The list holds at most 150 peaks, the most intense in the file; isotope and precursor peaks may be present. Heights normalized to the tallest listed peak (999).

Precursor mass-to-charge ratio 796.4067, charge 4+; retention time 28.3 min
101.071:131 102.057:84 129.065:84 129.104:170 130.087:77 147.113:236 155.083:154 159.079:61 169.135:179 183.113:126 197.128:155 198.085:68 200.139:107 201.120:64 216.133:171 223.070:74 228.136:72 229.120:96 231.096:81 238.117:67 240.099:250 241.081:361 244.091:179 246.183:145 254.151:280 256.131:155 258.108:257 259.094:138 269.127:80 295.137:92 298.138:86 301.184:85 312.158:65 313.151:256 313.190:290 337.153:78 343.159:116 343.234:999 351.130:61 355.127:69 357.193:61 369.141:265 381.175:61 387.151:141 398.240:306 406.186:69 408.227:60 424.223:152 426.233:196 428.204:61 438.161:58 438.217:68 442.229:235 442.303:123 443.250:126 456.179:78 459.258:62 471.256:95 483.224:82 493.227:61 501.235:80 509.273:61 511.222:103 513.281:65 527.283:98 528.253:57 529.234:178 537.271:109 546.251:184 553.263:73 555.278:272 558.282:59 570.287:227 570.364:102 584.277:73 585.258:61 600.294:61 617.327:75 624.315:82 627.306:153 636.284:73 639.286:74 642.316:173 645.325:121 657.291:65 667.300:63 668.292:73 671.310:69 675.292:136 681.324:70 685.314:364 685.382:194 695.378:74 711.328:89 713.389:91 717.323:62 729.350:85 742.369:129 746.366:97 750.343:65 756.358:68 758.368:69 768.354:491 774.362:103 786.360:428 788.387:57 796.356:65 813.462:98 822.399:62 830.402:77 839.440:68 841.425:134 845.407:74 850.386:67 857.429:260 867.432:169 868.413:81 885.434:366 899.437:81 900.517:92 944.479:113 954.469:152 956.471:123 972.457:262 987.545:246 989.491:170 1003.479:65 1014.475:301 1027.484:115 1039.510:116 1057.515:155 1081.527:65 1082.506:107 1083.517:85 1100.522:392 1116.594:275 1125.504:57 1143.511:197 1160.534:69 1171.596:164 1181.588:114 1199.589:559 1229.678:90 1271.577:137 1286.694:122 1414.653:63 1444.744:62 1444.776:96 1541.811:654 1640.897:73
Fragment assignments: 101.07 Q immonium, 102.06 E immonium, 129.10 y(1)-H2O, 130.09 y(1)-NH3, 147.11 y(1), 159.08 b(2), 238.12 internal-PGT-H2O, 246.18 y(2), 254.15 b(3)-H2O, 256.13 internal-PGT, 313.15 internal-PGTG, 313.19 internal-PSK, 343.16 internal-DQV, 343.23 y(3), 357.19 b(7)(2+), 369.14 internal-EEQ-H2O, 387.15 internal-EEQ, 398.24 y(7)-H2O(2+), 426.23 internal-PGTGL, 442.23 internal-PSKE, 442.30 y(4), 471.26 internal-KDQV, 501.24 internal-KEQD, 555.28 internal-PGTGLE, 570.29 b(11)-NH3(2+), 570.36 y(5), 685.31 internal-PSKEQD, 685.38 y(6), 695.38 b(7)-H2O, 713.39 b(7), 900.52 y(8), 956.47 b(9), 987.55 y(9), 1039.51 b(10)-H2O, 1057.52 b(10), 1116.59 y(10), 1171.60 y(22)(2+), 1229.68 y(11), 1286.69 y(12), 1414.65 b(13), 1444.78 y(14), 1541.81 y(15), 1640.90 y(16)
Putative IDs:
  ASIPSKEQDTVEEQVPGTGLESSKDQVPVK | confident, 99%
Mods: none
Chemical formula: C135H224N36O52
Calculated monoisotopic mass: 3181.5990 Da
Precursor error: -0.4 ppm
Intensity explained: 39%
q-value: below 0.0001

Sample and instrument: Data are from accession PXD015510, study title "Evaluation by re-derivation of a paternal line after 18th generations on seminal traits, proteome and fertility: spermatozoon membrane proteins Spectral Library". The sample was taken from Oryctolagus cuniculus cuniculus. Recorded for this sample: strain: paternal line R; material: spermatozoa. The enzyme used for digestion was trypsin. The experiment used TripleTOF 5600 as its mass spectrometer.